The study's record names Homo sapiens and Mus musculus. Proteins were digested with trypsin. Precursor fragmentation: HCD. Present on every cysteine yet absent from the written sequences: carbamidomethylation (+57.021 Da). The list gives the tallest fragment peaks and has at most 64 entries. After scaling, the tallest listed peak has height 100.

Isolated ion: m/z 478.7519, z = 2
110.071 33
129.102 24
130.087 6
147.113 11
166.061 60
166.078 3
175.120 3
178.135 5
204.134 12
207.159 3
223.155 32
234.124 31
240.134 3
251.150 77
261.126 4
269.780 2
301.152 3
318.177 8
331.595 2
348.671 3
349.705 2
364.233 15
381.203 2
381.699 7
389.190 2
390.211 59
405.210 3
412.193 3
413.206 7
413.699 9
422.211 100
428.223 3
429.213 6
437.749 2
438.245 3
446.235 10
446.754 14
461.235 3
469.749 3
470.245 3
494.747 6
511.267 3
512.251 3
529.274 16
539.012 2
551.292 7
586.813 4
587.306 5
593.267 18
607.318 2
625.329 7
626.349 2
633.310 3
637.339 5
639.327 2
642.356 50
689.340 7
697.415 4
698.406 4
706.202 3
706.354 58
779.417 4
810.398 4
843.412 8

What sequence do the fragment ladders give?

At charge 2+, a precursor m/z of 478.7519 gives a neutral mass of 955.489 Da.

The y series is read from the C-terminus and starts from water plus a proton (19.018):
y1 147.113: +128.095 = K
y2 204.134: +57.021 = G
y3 318.177: +114.043 = N
y4 446.235: +128.058 = Q
y5 593.267: +147.032 = M(+15.99)
y6 706.354: +113.087 = L/I
y7 843.412: +137.058 = H
Subtract the last y ion from the whole peptide (MH+): 113.08 = L/I

Stepping through the b ions from the N-terminus, beginning from a proton (1.007):
b2 251.150: +250.143 = a gap, perhaps H + L/I
b3 364.233: +113.083 = L/I
b4 511.267: +147.034 = M(+15.99)
b5 639.327: +128.060 = Q
b7 810.398: +171.071 = a gap, perhaps G + N
Subtract the last b ion from the whole peptide (MH+, less water): 128.09 = K

Sequence matched: IHLM[Oxidation]QNGK (theoretical mass 955.491 Da). These steps cannot tell L from I.

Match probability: 0.99
What each peak is:
immonium H 110.071
y1-H2O 129.102
y1-NH3 130.087
y1 147.113
y2 204.134
a2 223.155
b2 251.150
int(LM[Oxidation]) 261.126
y3-NH3 301.152
y3 318.177
b3 364.233
y7-CH4SO^2 390.211
y7-NH3^2 413.699
y7^2 422.211
y4-H2O 428.223
y4-NH3 429.213
y4 446.235
prec-CH4SO^2 446.754
prec-H2O^2 469.749
b4 511.267
y5-CH4SO 529.274
y5 593.267
b5 639.327
y6-CH4SO 642.356
y6 706.354
y7-CH4SO 779.417
b7 810.398
y7 843.412